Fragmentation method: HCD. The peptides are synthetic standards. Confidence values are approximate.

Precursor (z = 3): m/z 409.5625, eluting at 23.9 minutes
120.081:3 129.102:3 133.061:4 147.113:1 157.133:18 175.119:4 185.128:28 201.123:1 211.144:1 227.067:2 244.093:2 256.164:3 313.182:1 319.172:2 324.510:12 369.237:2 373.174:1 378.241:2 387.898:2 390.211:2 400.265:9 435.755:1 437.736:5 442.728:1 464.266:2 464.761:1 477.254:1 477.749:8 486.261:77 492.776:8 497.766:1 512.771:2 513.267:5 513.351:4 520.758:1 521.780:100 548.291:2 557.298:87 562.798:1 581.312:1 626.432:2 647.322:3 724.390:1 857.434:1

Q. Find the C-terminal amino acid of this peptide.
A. Arginine (R).

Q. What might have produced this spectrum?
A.
1. LAAPARAWAGSR: 99%

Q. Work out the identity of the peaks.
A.
y1+	175.119
y3+	319.172
y4+	390.211
y6+	647.322
y8++	437.736
y9++	486.261
y9+++	324.510
y10++	521.780
y11++	557.298
b2+	185.128
b3+	256.164
y8-NH3+	857.434
y9-H2O++	477.254
y9-NH3++	477.749
y10-H2O++	512.771
y10-NH3++	513.267
y11-H2O++	548.291
a2+	157.133